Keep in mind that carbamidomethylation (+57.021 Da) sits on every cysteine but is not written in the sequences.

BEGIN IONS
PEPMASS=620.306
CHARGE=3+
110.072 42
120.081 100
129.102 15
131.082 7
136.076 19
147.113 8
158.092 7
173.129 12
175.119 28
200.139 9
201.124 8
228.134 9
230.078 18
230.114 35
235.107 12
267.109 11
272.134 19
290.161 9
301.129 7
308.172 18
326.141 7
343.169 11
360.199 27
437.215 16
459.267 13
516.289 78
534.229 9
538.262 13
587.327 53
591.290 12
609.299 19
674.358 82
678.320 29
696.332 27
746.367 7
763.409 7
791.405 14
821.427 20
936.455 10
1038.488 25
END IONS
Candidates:
* GLHETASINDFSAGVANR | very high, 99%
Modifications: none | Explained intensity: 86%
Labelled peaks: Imm-F = 120.081 | y7 = 674.358 | y5 = 516.289 | y6 = 587.327 | Imm-H = 110.072 | b7-H2O = 678.320 | y1 = 175.119 | b7 = 696.332 | y3 = 360.199 | b10 = 1038.488 | y8 = 821.427 | b6 = 609.299 | y2-NH3 = 272.134 | int(ND) = 230.078 | b3 = 308.172 | b4 = 437.215 | b8-H2O = 791.405 | y4 = 459.267 | b5 = 538.262 | int(SI-CO) = 173.129 | b6-H2O = 591.290 | int(FS) = 235.107 | y3-NH3 = 343.169 | int(HE) = 267.109 | y9 = 936.455 | b3-H2O = 290.161 | int(IN) = 228.134 | int(IN-CO) = 200.139 | int(SI) = 201.124 | y1-NH3 = 158.092

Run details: Organisms in this study: Spodoptera frugiperda and Trichoplusia ni. Sample conditions: strain: Sf21; material: cells; extract: tryptic peptides, high pH reversed-phase prefractionated; method: MaxQuant Andromeda peak list, HCD FTMS. Proteins were proteolysed with trypsin. Processing: isotope clusters collapsed and converted to charge 1; other peaks left as measured.